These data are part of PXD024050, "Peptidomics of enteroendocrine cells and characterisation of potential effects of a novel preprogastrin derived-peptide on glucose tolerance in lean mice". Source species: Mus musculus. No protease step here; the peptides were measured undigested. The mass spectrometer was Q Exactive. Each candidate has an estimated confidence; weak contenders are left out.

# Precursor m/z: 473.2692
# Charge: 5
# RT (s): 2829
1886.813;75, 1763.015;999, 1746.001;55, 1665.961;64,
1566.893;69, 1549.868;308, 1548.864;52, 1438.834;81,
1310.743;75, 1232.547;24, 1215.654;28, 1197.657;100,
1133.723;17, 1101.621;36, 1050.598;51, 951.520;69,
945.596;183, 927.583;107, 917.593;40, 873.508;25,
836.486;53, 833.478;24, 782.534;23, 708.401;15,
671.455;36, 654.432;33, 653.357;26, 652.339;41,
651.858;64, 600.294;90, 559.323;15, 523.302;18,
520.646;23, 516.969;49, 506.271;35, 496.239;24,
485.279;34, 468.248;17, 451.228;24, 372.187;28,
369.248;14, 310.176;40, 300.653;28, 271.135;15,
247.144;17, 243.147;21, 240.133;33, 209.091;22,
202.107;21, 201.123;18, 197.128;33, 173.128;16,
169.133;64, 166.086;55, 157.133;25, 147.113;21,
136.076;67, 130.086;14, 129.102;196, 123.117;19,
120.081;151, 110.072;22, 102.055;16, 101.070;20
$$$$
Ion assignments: 101.07 imm. Q, 102.06 imm. E, 120.08 imm. F, 129.10 y(1)-H2O, 130.09 y(1)-NH3, 136.08 imm. Y, 147.11 y(1), 169.13 internal PV-CO, 197.13 internal PV, 243.15 b(2), 247.14 internal FV, 300.65 b(5)++, 310.18 y(2), 372.19 b(3), 468.25 b(4)-NH3, 600.29 b(5), 708.40 y(5), 833.48 y(13)++, 836.49 y(6), 873.51 y(14)-NH3++, 951.52 y(7), 1050.60 y(8), 1197.66 y(9), 1310.74 y(10), 1438.83 y(11), 1548.86 y(12)-H2O, 1549.87 y(12)-NH3, 1566.89 y(12), 1665.96 y(13), 1746.00 y(14)-NH3, 1763.02 y(14)
Proposed peptide: NKELDPVQKLFVDKIREYK
Conf.: 99%
Calculated monoisotopic mass: 2361.3056 Da | Error: +1.7 ppm | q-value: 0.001 | Precursor neutral mass: 2361.310 Da | Order taken from the database: N1-K2, L4-D5, I15-E17